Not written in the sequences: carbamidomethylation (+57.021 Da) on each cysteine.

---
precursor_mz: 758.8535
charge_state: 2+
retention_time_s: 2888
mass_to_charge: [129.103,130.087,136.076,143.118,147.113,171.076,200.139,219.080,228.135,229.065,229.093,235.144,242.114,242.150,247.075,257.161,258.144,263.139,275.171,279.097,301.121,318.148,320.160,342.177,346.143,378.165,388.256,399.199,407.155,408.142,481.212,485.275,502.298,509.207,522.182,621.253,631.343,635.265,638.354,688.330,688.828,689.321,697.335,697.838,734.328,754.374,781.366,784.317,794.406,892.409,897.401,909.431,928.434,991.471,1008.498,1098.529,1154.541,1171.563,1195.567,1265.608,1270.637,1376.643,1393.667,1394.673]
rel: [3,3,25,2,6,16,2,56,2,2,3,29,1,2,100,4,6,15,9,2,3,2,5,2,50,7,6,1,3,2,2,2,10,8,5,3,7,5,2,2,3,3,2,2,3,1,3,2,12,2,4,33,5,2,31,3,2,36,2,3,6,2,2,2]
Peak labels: y1+ = 147.113, y2+ = 275.171, y3+ = 388.256, y4+ = 502.298, y5+ = 631.343, y6+ = 794.406, y7+ = 909.431, y8+ = 1008.498, y9+ = 1171.563, y10+ = 1270.637, b2+ = 247.075, b3+ = 346.143, b4+ = 509.207, y1-H2O+ = 129.103, y1-NH3+ = 130.087, y2-H2O+ = 257.161, y2-NH3+ = 258.144, y4-NH3+ = 485.275, y7-NH3+ = 892.409, y8-NH3+ = 991.471, y9-NH3+ = 1154.541, b2-H2O+ = 229.065, a2+ = 219.080, a3+ = 318.148, a4+ = 481.212, int. NI-CO = 200.139, int. NI = 228.135, int. VY-CO = 235.144, int. IQ = 242.150, int. VY = 263.139, int. DY = 279.097, int. YVD = 378.165, int. YEN = 407.155, int. DYE = 408.142, int. DYEN = 522.182, immonium Y = 136.076
Leading candidate: DMVYVDYENIQK, 0.99
Modifications: none; Formula: C67H101N15O23S; Error: +0.6 ppm; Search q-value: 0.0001; Source protein: Pyruvate kinase (PSYICH_LOCUS8214, A0A9P0GF63); Organism: Psylliodes chrysocephalus; Observed mass: 1515.692 Da; Order not shown by the fragments: D1-M2

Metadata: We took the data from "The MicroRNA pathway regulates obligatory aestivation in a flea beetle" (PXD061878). The biological material was derived from Psylliodes chrysocephalus. Recorded for this sample: material: whole body, adult females (pool of 4). Cleavage enzyme: trypsin. Setup: Q Exactive, HCD.